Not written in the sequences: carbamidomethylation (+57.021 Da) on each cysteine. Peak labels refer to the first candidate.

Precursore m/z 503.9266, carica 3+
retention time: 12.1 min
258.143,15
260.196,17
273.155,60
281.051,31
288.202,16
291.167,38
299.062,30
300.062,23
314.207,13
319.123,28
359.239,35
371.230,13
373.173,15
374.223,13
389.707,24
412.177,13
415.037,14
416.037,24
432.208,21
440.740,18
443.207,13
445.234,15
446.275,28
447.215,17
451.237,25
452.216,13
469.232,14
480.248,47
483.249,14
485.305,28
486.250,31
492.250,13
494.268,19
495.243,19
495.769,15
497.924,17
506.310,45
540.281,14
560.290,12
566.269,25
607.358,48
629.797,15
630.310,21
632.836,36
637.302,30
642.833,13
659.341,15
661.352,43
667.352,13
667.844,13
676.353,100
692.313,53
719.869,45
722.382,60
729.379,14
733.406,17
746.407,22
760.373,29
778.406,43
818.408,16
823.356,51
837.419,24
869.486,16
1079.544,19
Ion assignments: 288.202 y2 +LR, 359.239 y3 +A, 506.310 y4 +F, 607.358 y5 +T, 722.382 y6 +D, 483.249 y8++ +DK, 1079.544 y9 +N, 540.281 y9++, 632.836 y11++ +GK, 676.353 y12++ +S, 451.237 y12+++, 719.869 y13++ +S, 480.248 y13+++, 452.216 b9++, 667.352 y12-H2O++, 667.844 y12-NH3++, 443.207 b9-H2O++, 497.924 prec-H2O+++, 273.155 internal SGK
Potential peptides: {"ASSGKNDKDTFALR": "99%"}
Monoisotopic mass: 1508.7583 Da; Mass error: -0.2 ppm; Share of listed intensity explained: 39%; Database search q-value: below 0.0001

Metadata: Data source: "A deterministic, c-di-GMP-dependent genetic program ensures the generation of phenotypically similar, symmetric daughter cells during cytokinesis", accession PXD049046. Species of origin: Myxococcus xanthus. Protease for the digest: trypsin. Which instrument and fragmentation? Orbitrap Exploris 480 and HCD.